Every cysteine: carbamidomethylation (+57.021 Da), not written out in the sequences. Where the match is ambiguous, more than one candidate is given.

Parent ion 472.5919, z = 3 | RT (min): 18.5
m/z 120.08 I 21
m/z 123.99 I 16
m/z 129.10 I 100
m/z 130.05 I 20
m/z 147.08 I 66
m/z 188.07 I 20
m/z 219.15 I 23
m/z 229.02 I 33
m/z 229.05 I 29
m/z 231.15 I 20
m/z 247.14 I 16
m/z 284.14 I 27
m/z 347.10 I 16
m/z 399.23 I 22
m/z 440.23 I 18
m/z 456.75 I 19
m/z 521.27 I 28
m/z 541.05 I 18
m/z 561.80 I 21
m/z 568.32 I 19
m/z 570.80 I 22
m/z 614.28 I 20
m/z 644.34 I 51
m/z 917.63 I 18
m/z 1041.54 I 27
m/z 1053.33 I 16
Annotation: 120.08 [imm. F] | 130.05 [y1-NH3] | 147.08 [y1] | 219.15 [int(FV-CO)] | 247.14 [int(FV)] | 284.14 [y2] | 399.23 [y7(2+)] | 440.23 [y4] | 456.75 [y8(2+)] | 521.27 [y9(2+)] | 561.80 [y10-H2O(2+)] | 568.32 [y5] | 570.80 [y10(2+)] | 644.34 [y11(2+)] | 1041.54 [y9]
Shortlist:
* KFVEDTKKGVHQ (99%)
Modified residues: none
Cleavages seen: 9 of 11
From protein: Carbonyl reductase [NADPH] 1 (CBR1, P16152)
Location: 174-185
Protein's organism: Homo sapiens
Precursor neutral mass: 1414.754 Da
Residues the ladder does not order: T6-K7, G9-V10

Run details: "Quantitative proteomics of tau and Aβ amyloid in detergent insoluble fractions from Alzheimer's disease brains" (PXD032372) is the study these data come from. Organism: Homo sapiens. Sample details: material: frontal cortex; clinical group: Alzheimer's disease. The digesting enzyme was Lys-N. Spectra from Orbitrap Eclipse, fragmentation method HCD.